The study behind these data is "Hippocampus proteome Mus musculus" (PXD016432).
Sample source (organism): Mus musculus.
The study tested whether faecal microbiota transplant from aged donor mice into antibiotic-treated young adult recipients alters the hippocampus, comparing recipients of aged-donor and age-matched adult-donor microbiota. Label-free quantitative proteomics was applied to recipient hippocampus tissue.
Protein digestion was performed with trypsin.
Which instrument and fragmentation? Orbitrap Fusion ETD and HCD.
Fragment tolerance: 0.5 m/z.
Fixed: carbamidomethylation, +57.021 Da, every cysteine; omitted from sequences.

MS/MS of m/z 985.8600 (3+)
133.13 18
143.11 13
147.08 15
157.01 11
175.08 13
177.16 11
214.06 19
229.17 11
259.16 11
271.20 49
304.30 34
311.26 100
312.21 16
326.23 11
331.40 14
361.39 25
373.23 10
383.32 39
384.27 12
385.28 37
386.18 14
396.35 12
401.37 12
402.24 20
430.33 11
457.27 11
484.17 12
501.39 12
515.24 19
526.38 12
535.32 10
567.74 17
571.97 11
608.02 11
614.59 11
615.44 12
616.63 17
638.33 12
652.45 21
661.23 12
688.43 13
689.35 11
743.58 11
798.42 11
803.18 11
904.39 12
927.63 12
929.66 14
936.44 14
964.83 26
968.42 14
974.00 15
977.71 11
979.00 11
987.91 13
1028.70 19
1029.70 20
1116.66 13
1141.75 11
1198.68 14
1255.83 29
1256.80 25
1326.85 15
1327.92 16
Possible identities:
* (carb)-VAGMLQNFEGNAVAAIAGGLVDAEALVALK - highly likely
PTMs: carbamylation on the N-terminus; Calculated mass: 2954.5535 Da; Precursor error: +1.6 ppm; Matched intensity: 35%; Source protein: NADH-ubiquinone oxidoreductase 75 kDa subunit, mitochondrial (Ndufs1, Q91VD9); Species: Mus musculus; Observed mass: 2954.558 Da
Peak identities: 143.11 b1; 147.08 y1; 214.06 b2; 271.20 b3; 331.40 y3; 402.24 b4; 430.33 y4; 515.24 b5; 526.38 y5-17; 614.59 y6; 615.44 a6; 743.58 y7; 904.39 b8; 929.66 y9; 964.83 b20^2; 1028.70 y10; 1141.75 y11; 1198.68 y12; 1255.83 y13; 1256.80 y13 13C; 1326.85 y14; 1327.92 y14 13C